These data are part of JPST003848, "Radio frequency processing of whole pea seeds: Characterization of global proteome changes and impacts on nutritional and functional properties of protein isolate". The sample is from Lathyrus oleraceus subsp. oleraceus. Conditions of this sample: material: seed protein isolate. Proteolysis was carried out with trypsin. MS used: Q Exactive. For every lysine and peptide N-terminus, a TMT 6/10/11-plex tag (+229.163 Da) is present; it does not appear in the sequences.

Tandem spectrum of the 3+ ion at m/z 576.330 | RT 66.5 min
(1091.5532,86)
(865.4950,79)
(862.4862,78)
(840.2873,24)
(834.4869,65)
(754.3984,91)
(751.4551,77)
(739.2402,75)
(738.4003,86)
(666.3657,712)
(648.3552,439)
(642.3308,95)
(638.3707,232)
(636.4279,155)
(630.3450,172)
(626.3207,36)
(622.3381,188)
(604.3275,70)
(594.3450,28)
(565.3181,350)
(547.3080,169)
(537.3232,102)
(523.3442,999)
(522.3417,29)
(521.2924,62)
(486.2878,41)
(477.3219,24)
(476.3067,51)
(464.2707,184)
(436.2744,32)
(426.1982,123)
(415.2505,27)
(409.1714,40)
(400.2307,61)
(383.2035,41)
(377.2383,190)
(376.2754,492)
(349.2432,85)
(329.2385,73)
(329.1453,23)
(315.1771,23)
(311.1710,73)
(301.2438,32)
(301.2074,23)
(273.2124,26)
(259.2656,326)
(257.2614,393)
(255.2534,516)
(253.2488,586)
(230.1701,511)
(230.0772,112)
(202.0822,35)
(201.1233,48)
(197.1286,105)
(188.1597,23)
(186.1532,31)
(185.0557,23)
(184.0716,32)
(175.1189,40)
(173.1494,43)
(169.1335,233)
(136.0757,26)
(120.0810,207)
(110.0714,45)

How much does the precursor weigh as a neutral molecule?
1725.968 Da [(m/z − 1.00728) × 3].

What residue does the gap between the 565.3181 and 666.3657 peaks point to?
The gap equals 101.0476 and corresponds to threonine (T), which has a residue mass of 101.0477.

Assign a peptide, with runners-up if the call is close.
1) FSTTPVNDIFK	firm

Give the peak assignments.
376.2754 y1, 523.3442 y2, 636.4279 y3, 751.4551 y4, 865.4950 y5, 377.2383 b1, 464.2707 b2, 565.3181 b3, 666.3657 b4, 862.4862 b6, 1091.5532 b8, 547.3080 b3-H2O, 648.3552 b4-H2O, 349.2432 a1, 436.2744 a2, 537.3232 a3, 638.3707 a4, 834.4869 a6, 169.1335 int(PV-CO), 197.1286 int(PV), 202.0822 int(ND-CO), 230.0772 int(ND), 311.1710 int(PVN), 329.1453 int(VND), 426.1982 int(PVND), 120.0810 immonium F, 230.1701 intact tag

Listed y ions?
y1, y2, y3, y4 and y5.

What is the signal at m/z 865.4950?
m/z 865.4950 is assigned as y5, that is, the last 5 residues (NDIFK), charge 1+.

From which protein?
Glutaredoxin-dependent peroxiredoxin (prx, Q6KBB1, Pisum sativum), residues 60 to 70; number of other genes with the same peptide: 2.

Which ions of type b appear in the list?
b1, b2, b3, b4, b6 and b8.